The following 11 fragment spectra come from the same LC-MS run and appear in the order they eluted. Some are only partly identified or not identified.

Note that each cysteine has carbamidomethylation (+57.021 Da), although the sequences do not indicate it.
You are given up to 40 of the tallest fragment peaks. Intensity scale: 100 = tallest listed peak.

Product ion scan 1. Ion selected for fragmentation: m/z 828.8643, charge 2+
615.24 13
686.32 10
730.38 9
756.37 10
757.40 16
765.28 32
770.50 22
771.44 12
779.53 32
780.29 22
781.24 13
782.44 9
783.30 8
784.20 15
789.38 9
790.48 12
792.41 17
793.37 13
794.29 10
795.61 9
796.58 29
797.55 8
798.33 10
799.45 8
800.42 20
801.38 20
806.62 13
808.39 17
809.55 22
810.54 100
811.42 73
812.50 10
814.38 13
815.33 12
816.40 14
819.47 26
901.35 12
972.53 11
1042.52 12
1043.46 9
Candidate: AAEAAEAAASGAAGGSGSGGH (probable, 90%)
Labelled peaks:
y10: 757.40
y11: 814.38
y8: 615.24
y12: 901.35
b13: 1042.52
y13: 972.53
b9: 756.37
y9: 686.32
y14: 1043.46

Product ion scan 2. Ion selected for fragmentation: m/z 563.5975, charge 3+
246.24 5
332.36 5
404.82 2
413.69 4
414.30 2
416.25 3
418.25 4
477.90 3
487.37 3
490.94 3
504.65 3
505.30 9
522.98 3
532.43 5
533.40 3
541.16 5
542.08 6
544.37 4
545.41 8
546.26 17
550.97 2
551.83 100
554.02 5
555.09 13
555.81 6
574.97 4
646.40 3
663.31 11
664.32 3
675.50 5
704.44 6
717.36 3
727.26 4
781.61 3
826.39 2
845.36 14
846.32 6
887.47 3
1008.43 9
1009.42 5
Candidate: EPIAHEGEYTGSGDVK (secure, 99%)
Labelled peaks:
b8-18: 845.36
b10-18^2+: 555.09
y7: 663.31
b9-18: 1008.43
y5: 505.30
y6-17: 545.41
b8-18 13C: 846.32
y13^2+: 675.50
y2: 246.24
b9-18 13C: 1009.42
y6-18: 544.37
y8^2+: 413.69
y4: 418.25
y5-18: 487.37
y7 13C: 664.32
y7-17: 646.40
y8: 826.39

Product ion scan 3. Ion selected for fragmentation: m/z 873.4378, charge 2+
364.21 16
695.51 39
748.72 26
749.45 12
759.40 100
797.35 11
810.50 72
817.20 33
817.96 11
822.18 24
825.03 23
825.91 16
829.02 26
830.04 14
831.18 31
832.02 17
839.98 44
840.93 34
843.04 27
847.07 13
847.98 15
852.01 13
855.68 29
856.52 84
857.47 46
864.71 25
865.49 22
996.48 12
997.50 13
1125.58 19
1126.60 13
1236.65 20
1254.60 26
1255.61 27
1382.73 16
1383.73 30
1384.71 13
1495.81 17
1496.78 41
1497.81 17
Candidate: IHLKEEAQEYGTEAK (secure, 99%)
Labelled peaks:
y14^2+: 817.20
y13^2+: 748.72
y11: 1254.60
prec-18^2+: 864.71
y11-18: 1236.65
y10: 1125.58
y13: 1495.81
b3: 364.21
y12: 1382.73
y10 13C: 1126.60
y9: 996.48
y7: 797.35

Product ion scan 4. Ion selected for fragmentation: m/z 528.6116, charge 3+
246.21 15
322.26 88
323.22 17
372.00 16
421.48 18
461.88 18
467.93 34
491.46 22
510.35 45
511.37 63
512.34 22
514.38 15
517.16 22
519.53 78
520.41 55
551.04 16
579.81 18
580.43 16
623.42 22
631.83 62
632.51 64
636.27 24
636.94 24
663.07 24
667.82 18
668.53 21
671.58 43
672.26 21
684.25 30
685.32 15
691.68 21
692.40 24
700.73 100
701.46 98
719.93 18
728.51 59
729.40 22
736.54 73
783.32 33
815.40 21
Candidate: KLEIAAESAHPDFR (probable, 90%)
Labelled peaks:
y2: 322.26
b12^2+: 631.83
y13^2+: 728.51
y12^2+: 672.26
y10^2+: 551.04

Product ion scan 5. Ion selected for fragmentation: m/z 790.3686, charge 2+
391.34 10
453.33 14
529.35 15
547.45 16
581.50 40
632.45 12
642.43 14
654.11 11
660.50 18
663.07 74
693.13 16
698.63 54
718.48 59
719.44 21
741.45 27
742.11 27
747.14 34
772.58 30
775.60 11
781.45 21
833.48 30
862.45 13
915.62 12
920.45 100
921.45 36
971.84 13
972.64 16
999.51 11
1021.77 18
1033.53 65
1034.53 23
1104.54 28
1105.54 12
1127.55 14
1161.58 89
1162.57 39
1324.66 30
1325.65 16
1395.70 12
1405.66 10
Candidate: SPAYGALSDHQFMR (secure, 99%)
Labelled peaks:
y7: 920.45
y10: 1161.58
y11^2+: 663.07
y8: 1033.53
y5: 718.48
y12^2+: 698.63
y4 or y10^2+: 581.50
y10 13C: 1162.57
y7 13C: 921.45
y13^2+: 747.14
y6: 833.48
y11: 1324.66
y9: 1104.54
y8 13C: 1034.53
y5 13C: 719.44
prec-18^2+: 781.45
b7: 660.50
y11 13C: 1325.65
b6: 547.45
b6-18: 529.35
b7-18: 642.43
y3: 453.33
b11: 1127.55
b9: 862.45
y12: 1395.70
y9 13C: 1105.54
a7: 632.45
b10: 999.51
a4: 391.34
b13: 1405.66

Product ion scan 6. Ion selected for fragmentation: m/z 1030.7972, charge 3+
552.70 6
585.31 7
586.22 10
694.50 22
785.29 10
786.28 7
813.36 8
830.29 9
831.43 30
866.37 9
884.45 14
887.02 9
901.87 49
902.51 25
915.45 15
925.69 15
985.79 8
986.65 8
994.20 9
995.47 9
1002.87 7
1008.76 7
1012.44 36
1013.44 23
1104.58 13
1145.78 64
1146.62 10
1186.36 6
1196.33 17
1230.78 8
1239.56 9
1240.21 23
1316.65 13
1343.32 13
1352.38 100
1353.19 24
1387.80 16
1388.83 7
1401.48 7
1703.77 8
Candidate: GSGDAPQSTPEQMQSSDPADGGLELSTGDKK (uncertain, 60%); else something unlisted (uncertain, 40%)
Labelled peaks:
y26^2+: 1352.38
y22^2+: 1145.78
y26^3+: 901.87
y14^2+: 694.50
y23^2+: 1196.33
y14 or y27^2+: 1387.80
y27^3+: 925.69
y11: 1104.58
y26-18^2+: 1343.32
y24^2+: 1239.56
b20^2+: 994.20
y17-18^2+ or y17-17^2+: 830.29
b17: 1703.77
y24-18^2+: 1230.78
a7: 585.31
y11^2+: 552.70

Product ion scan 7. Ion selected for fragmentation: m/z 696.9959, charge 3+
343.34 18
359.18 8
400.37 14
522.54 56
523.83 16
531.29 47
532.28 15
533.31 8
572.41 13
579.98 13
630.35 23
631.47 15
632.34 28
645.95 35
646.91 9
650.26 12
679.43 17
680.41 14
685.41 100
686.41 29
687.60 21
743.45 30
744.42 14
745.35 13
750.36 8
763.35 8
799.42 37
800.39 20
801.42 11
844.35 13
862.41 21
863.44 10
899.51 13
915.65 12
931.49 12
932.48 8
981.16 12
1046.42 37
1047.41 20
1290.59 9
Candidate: LYHMQEEDPFNPELQAK (probable, 90%)
Labelled peaks:
y6: 685.41
y9^2+: 522.54
y7: 799.42
b8: 1046.42
b10^2+: 645.95
y6 13C: 686.41
y7 13C: 800.39
b8 13C: 1047.41
y6^2+: 343.34
b8^2+: 523.83
y7^2+: 400.37
b9^2+: 572.41
y10^2+: 579.98
b7: 931.49
b10: 1290.59
b7 13C: 932.48

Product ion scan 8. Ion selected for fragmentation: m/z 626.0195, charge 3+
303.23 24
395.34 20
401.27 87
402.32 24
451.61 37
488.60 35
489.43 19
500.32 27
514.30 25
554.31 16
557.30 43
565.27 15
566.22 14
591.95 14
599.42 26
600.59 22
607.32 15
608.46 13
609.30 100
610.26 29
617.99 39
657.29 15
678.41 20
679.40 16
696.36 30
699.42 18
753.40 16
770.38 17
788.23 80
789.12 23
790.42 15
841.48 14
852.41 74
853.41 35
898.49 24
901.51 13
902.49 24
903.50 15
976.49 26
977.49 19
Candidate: RKPPPPDLPSLLFDQR (probable, 90%)
Labelled peaks:
b8^2+: 451.61
y8^2+: 488.60
y2: 303.23
y5: 678.41
y12^2+: 699.42
b7-18: 770.38
y4: 565.27
b8: 901.51

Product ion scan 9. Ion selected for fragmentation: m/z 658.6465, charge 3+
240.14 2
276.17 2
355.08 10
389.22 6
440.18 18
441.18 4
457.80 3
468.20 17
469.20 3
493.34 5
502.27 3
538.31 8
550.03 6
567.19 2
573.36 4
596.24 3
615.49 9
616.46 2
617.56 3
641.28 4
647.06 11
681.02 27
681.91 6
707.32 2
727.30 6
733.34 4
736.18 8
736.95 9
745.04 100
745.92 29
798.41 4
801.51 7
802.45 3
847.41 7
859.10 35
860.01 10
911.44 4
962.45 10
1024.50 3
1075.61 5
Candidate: EQDIQMMLAAQCHLGTK (probable, 90%)
Labelled peaks:
y13^2+: 745.04
y15^2+: 859.10
y12^2+: 681.02
b4-18: 468.20
b3-18: 355.08
y11^2+: 615.49
y5-17: 538.31
y14^2+: 801.51
y10^2+: 550.03
b6-18: 727.30
y9^2+: 493.34
b5-18: 596.24
y8^2+: 457.80
b2-18: 240.14

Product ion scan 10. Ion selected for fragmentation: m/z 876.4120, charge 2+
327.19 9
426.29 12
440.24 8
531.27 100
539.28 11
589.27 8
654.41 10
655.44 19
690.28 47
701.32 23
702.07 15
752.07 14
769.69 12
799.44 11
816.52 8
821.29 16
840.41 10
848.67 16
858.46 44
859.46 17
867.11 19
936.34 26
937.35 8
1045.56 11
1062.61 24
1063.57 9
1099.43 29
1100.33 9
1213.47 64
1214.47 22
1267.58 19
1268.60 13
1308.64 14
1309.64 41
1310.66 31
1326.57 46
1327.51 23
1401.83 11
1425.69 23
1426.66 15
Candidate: VNIVINYDMPESDDK (secure, 99%)
Labelled peaks:
y10: 1213.47
y6: 690.28
y11: 1326.57
y9: 1099.43
y8: 936.34
b9: 1062.61
y11 13C: 1327.51
y12: 1425.69
y10 13C: 1214.47
y7: 821.29
y12 13C: 1426.66
y11-18: 1308.64
b4: 426.29
b9-17: 1045.56
b5: 539.28
b7-17: 799.44
y9 13C: 1100.33
b3: 327.19
b9 13C: 1063.57
b7: 816.52
y8 13C: 937.35

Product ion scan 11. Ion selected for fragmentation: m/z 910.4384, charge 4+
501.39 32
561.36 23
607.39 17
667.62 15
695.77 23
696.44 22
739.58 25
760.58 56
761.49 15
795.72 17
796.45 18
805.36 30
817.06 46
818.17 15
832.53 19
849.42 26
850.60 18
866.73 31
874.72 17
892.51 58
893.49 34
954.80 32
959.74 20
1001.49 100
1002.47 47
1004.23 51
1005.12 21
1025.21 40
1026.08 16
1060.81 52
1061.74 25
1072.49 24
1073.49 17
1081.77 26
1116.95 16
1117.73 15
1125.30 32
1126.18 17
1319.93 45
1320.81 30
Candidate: FFNVVLESANGDLALMDAVLEGFNAPVDEGAEER (probable, 90%)
Labelled peaks:
y9: 1001.49
y14^2+: 760.58
b20^2+: 1060.81
b19^2+: 1004.23
y9 13C: 1002.47
y15^2+: 817.06
b25^2+: 1319.93
y19^2+: 1025.21
b18^2+: 954.80
y9^2+: 501.39
b21^2+: 1125.30
y16^2+: 866.73
y7: 805.36
y20^2+: 1081.77
b7: 849.42
b14^2+: 739.58
y10: 1072.49
y13^2+: 695.77
y5: 561.36
y18^2+: 959.74
b7-17: 832.53
b7 13C: 850.60
b5: 607.39
y10 13C: 1073.49
y21^2+: 1116.95
y12^2+: 667.62

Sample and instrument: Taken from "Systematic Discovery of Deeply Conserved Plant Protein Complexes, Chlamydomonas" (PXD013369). Taxonomy: Chlamydomonas reinhardtii. Experimental condition: run type: fraction series; material: whole cells; fraction: 50. Proteolysis: trypsin. Fragmentation was carried out by CID. MS2 resolution: low (0.5 m/z tolerance).